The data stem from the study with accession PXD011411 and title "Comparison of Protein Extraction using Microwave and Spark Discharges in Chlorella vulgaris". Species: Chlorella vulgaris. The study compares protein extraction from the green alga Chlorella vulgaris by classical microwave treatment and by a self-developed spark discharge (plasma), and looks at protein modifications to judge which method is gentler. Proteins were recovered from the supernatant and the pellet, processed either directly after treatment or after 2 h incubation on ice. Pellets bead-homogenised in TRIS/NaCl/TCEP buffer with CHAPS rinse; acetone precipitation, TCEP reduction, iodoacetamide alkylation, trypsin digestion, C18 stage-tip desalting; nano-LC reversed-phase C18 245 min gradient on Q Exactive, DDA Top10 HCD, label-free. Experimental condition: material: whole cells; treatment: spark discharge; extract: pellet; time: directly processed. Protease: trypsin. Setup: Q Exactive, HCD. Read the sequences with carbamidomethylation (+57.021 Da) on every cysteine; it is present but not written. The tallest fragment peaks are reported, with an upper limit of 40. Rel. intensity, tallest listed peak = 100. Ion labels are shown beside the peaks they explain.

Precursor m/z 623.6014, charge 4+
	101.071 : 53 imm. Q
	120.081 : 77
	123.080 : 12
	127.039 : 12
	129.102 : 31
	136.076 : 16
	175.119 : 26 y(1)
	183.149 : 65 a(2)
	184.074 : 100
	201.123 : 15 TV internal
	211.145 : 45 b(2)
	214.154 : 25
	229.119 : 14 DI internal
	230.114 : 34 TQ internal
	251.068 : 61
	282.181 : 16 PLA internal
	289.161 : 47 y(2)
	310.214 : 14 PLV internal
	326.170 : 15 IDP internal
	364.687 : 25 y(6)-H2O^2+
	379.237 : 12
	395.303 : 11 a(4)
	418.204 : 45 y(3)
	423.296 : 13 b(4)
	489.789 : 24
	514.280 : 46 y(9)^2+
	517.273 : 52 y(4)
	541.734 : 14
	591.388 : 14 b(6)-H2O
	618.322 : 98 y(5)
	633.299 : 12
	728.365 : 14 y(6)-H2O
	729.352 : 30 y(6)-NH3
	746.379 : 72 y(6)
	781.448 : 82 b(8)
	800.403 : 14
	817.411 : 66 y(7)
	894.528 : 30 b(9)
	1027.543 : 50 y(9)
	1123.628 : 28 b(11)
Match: LPLVSVGDITQIIDPLAQTVENR
ID confidence: 0.99
Mods: none | Formula: C110H187N29O36 | Protein: Plastid lipid-associated protein/fibrillin conserved domain-containing protein (D9Q98_002013, A0A9D4TVE6) | Protein positions: 136-158 | Taxon: Chlorella vulgaris | Precursor neutral mass: 2490.376 Da